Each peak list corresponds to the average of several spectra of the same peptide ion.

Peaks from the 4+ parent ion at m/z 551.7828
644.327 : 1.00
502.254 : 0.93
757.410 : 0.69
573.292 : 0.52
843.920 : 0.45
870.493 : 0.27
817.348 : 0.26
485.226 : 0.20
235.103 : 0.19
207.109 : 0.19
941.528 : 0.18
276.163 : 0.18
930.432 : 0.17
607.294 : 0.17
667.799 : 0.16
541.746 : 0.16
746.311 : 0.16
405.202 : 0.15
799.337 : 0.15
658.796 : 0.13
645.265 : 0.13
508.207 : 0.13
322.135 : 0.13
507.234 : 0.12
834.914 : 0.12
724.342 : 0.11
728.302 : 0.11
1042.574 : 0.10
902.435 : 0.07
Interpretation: YASPVPSHADHTAILAAPETR
P(correct): 0.99
Elemental formula: C97H150N28O31
Monoisotopic mass: 2203.1022 Da
Backbone bonds with an ion: 12 of 20
Residues whose order the peaks leave open: Y1-A2, P4-V5, P6-H11, T20-R21
Matched peaks:
207.109  a2
235.103  b2
276.163  y2
322.135  b3
405.202  y3
485.226  y4-NH3
502.254  y4
508.207  internal PSHAD
573.292  y5
644.327  y6
645.265  internal PSHADH
658.796  b13-H2O++
667.799  b13++
724.342  b14++
757.410  y7
834.914  y16-H2O++
843.920  y16++
870.493  y8
941.528  y9
1042.574  y10

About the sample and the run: The material is from Zea mays. The data were collected using CID fragmentation.